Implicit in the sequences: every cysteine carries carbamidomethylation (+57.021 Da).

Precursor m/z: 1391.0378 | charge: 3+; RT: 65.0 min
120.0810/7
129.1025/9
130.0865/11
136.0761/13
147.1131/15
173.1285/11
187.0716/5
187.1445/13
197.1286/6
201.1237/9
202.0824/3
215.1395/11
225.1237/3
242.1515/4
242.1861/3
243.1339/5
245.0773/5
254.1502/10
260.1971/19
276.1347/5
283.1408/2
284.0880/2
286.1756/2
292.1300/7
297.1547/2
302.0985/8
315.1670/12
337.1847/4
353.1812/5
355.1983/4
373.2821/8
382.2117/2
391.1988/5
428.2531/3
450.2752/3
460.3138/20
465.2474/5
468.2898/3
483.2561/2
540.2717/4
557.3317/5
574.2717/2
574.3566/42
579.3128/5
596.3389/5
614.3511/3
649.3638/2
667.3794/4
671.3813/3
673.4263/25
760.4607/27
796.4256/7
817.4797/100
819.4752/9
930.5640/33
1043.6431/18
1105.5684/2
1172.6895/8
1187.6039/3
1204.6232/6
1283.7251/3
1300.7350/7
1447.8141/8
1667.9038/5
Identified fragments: [(147.1131, "y1"), (260.1971, "y2"), (373.2821, "y3"), (187.1445, "y3++"), (460.3138, "y4"), (574.3566, "y5"), (673.4263, "y6"), (760.4607, "y7"), (817.4797, "y8"), (930.5640, "y9"), (1043.6431, "y10"), (1172.6895, "y11"), (1447.8141, "y13"), (1667.9038, "y15"), (215.1395, "b2"), (286.1756, "b3"), (614.3511, "b6"), (1204.6232, "b11"), (129.1025, "y1-H2O"), (130.0865, "y1-NH3"), (242.1861, "y2-H2O"), (557.3317, "y5-NH3"), (1283.7251, "y12-NH3"), (197.1286, "b2-H2O"), (355.1983, "b4-H2O"), (596.3389, "b6-H2O"), (667.3794, "b7-H2O"), (796.4256, "b8-H2O"), (1187.6039, "b11-NH3"), (173.1285, "int. SL-CO"), (187.0716, "int. GE"), (201.1237, "int. SL"), (202.0824, "int. NS"), (225.1237, "int. LE-H2O"), (242.1515, "int. LQ"), (243.1339, "int. LE"), (245.0773, "int. ED"), (276.1347, "int. FQ"), (284.0880, "int. DGE-H2O"), (292.1300, "int. YQ"), (297.1547, "int. NSL-H2O"), (302.0985, "int. DGE"), (315.1670, "int. NSL"), (391.1988, "int. YQV"), (428.2531, "int. NSLL"), (120.0810, "Imm-F"), (136.0761, "Imm-Y")]
Call: TLASLQAEYQVLASLELQDGEDEGYFQELLGSVNSLLK
Est. probability: 0.99
Chemical formula: C185H292N44O65 | Calculated mass: 4170.0896 Da | Precursor mass error: +0.5 ppm | Matched intensity: 88% | Bonds covered: 17 of 37 | Species: Homo sapiens | Neutral mass: 4170.092 Da

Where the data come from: Species: Homo sapiens. Protease used: trypsin. Ions fragmented via HCD.